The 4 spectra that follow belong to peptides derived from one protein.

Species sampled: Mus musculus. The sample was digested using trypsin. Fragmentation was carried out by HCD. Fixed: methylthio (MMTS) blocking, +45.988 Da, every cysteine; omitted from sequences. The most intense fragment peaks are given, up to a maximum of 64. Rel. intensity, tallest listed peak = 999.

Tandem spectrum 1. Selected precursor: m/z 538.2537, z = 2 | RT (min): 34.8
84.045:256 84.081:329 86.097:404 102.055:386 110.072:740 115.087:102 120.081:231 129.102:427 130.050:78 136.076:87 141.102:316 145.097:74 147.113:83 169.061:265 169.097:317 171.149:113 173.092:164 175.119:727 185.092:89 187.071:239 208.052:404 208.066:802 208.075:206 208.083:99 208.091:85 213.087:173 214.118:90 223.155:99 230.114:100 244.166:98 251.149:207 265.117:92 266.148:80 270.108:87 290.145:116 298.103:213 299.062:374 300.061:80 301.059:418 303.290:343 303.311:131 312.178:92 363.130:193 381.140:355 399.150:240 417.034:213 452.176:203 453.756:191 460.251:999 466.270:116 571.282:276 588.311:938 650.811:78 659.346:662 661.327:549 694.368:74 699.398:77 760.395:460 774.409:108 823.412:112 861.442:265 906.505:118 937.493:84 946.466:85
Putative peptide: EGETAQGLDR [99%]
Fragment assignments: 84.045 (imm E-H2O), 86.097 (imm L/I), 102.055 (a1), 169.061 (b2-H2O), 175.119 (y1), 187.071 (b2), 290.145 (y2), 298.103 (b3-H2O), 399.150 (b4-H2O), 460.251 (y4), 571.282 (y5-NH3), 588.311 (y5), 659.346 (y6), 760.395 (y7), 946.466 (y9)

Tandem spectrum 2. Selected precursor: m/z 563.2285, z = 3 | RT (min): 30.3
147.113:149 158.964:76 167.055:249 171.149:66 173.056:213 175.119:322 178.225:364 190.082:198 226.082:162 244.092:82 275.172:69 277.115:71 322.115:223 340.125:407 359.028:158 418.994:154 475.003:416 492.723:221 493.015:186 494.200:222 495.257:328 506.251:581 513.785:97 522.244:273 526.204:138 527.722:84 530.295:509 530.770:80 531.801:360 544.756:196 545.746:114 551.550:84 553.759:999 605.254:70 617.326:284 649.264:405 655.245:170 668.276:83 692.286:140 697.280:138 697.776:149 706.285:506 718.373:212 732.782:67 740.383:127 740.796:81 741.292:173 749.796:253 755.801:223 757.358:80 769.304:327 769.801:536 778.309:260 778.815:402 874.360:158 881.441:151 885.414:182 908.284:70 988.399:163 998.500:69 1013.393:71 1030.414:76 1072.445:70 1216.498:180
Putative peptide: DSHWEENRNENSGN [99%]
Fragment assignments: 173.056 (y2-NH3), 190.082 (y2), 277.115 (y3), 322.115 (b3-H2O), 340.125 (b3), 526.204 (b4), 527.722 (b8^2+), 649.264 (b10^2+), 655.245 (b5), 697.280 (b11-H2O^2+), 697.776 (b11-NH3^2+), 706.285 (b11^2+), 740.796 (b12-H2O^2+), 741.292 (b12-NH3^2+), 749.796 (b12^2+), 769.304 (b13-H2O^2+), 769.801 (b13-NH3^2+), 778.309 (b13^2+), 778.815 (b13^2+ isotope)

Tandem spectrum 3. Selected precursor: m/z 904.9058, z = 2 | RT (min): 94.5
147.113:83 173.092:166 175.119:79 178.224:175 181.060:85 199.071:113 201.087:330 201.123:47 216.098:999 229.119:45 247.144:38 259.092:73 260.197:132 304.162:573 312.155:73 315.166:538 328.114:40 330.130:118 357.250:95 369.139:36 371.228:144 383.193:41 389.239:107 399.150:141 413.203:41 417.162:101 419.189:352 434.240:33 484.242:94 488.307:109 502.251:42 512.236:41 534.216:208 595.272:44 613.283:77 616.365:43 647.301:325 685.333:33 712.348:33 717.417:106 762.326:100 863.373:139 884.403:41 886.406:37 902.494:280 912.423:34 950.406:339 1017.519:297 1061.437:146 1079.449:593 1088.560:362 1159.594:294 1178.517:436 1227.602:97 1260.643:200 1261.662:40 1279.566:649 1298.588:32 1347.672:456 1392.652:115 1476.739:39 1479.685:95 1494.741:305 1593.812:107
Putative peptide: AEESLTVESTDLN(deam)DER [99%]
Fragment assignments: 173.092 (a2), 175.119 (y1), 201.087 (b2), 201.123 (SL internal), 229.119 (VE internal), 259.092 (EE internal), 304.162 (y2), 330.130 (b3), 399.150 (b4-H2O), 417.162 (b4), 419.189 (y3), 512.236 (b5-H2O), 534.216 (y4), 613.283 (b6-H2O), 647.301 (y5), 712.348 (b7-H2O), 762.326 (y6), 863.373 (y7), 950.406 (y8), 1061.437 (y9-H2O), 1079.449 (y9), 1178.517 (y10), 1279.566 (y11), 1392.652 (y12), 1479.685 (y13)

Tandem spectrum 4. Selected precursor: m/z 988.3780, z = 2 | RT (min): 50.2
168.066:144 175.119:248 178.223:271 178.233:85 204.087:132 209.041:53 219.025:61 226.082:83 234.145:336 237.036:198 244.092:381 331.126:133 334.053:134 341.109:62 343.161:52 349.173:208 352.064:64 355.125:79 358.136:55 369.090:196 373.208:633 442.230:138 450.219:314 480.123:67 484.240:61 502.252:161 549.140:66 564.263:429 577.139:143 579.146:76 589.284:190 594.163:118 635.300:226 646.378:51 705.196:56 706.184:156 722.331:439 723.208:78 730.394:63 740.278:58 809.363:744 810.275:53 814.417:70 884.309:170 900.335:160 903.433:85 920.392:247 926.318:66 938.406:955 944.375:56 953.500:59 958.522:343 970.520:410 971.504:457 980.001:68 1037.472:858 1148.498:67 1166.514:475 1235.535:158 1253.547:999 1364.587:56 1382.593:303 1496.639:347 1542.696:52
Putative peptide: CSDQNESEVESSANTDSK [99%]
Fragment assignments: 209.041 (a2), 219.025 (b2-H2O), 234.145 (y2), 237.036 (b2), 244.092 (DQ internal), 331.126 (SDQ internal), 334.053 (b3-H2O), 349.173 (y3), 352.064 (b3), 358.136 (DQN internal), 450.219 (y4), 480.123 (b4), 564.263 (y5), 577.139 (b5-NH3), 594.163 (b5), 635.300 (y6), 705.196 (b6-H2O), 706.184 (b6-NH3), 722.331 (y7), 723.208 (b6), 809.363 (y8), 920.392 (y9-H2O), 938.406 (y9), 1037.472 (y10), 1148.498 (y11-H2O), 1166.514 (y11), 1235.535 (y12-H2O), 1253.547 (y12), 1364.587 (y13-H2O), 1382.593 (y13), 1496.639 (y14)

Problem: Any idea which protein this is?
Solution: MKIAA3013 protein (Scaf11, Q6ZPE9).

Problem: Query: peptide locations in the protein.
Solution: AEESLTVESTDLNDER (596-611), EGETAQGLDR (643-652), CSDQNESEVESSANTDSK (781-798), DSHWEENRNENSGN (1096-1109).

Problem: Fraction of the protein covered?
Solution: Coverage by residue: 58 of 1461 (4%).